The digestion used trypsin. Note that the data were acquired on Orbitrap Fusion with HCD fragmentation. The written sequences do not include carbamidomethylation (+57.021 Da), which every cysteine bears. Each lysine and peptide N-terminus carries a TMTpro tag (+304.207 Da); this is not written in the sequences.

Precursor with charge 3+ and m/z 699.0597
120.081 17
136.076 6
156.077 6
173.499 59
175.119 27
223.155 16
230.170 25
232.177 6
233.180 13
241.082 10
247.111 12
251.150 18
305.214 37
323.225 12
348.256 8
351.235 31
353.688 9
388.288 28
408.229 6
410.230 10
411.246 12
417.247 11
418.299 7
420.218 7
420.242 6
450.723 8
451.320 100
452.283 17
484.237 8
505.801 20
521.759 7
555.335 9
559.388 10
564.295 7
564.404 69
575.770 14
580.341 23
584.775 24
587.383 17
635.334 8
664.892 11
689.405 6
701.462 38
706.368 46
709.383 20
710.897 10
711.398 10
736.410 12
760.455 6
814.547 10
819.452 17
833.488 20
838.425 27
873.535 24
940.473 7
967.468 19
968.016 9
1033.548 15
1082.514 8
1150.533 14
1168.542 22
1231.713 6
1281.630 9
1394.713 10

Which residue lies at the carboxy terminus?
Lysine (K)

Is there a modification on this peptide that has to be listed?
Nope.

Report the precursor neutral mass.
Applying (m/z − 1.00728) × 3 yields 2094.157 Da.

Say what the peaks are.
451.320  y1
564.404  y2
701.462  y3
351.235  y3++
814.547  y4
452.283  b1
580.341  b2
709.383  b3
838.425  b4
967.468  b5
1168.542  b7
1281.630  b8
1394.713  b9
1150.533  b7-H2O
120.081  Imm-F
305.214  tag ion

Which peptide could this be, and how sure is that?
FQEEENSLLHLK (prob. 99%)

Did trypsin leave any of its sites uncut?
No, none.

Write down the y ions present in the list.
y1, y2, y3 and y4.